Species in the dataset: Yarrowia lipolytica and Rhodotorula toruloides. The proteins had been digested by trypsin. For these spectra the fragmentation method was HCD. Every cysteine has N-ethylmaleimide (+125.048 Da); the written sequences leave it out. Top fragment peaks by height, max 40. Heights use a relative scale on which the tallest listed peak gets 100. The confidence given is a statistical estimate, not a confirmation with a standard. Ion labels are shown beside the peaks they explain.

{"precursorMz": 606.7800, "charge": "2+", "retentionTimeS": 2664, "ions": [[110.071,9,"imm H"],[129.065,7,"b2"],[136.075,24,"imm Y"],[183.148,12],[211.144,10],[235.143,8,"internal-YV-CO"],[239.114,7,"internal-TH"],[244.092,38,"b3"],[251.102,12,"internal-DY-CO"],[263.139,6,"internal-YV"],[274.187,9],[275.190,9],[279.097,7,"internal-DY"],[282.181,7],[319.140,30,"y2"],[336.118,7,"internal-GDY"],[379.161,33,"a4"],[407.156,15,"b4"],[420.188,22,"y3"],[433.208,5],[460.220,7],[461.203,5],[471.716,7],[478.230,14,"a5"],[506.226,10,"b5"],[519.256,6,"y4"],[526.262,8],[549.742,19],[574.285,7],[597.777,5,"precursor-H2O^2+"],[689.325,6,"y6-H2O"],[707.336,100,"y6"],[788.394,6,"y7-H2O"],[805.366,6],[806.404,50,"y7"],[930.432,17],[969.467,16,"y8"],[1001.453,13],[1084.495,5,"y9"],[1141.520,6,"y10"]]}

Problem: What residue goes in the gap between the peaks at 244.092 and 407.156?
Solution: The residue matching the gap of 163.064 is tyrosine (Y), residue mass 163.063.

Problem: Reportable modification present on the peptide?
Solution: No, none to report.

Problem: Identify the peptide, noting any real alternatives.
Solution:
#1 AGDYVTSVTHY (prob. 99%)

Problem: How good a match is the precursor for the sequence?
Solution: A theoretical m/z of 606.7802 puts the error at -0.3 ppm.

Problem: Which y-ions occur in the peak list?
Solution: y2, y3, y4, y6, y7, y8, y9 and y10.